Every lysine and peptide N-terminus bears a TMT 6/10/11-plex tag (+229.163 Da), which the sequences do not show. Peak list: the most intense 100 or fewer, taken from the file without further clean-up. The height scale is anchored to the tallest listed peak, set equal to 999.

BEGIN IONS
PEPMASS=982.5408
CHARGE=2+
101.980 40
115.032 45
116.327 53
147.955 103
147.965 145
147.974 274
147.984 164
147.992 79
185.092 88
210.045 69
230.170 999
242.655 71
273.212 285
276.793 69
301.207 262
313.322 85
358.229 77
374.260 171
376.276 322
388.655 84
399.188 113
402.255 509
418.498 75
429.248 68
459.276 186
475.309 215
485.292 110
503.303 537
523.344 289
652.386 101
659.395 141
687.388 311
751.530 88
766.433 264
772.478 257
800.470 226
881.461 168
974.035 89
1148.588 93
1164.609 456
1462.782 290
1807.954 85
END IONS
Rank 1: ATTPSLPSVDNEFK
Match probability: 99%
Alternative assignments: none
Precursor mass error: +0.1 ppm
Cleavages seen: 10 of 13
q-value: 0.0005
Residues the ladder does not order: P4-S5, P7-V9
Marked peaks: y1 = 376.28 | y2 = 523.34 | y3 = 652.39 | y4 = 766.43 | y5 = 881.46 | y8 = 1164.61 | b1 = 301.21 | b2 = 402.26 | b3 = 503.30 | b5 = 687.39 | b6 = 800.47 | b3-H2O = 485.29 | a1 = 273.21 | a2 = 374.26 | a3 = 475.31 | a5 = 659.40 | a6 = 772.48 | p-NH3++ = 974.04 | int(PS) = 185.09 | int(PSVD) = 399.19 | tag ion = 230.17

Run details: Derived from Canis lupus familiaris. The sample: strain: MDCK-II. The protease used was trypsin. Mass spectrometer used: Orbitrap Fusion Lumos.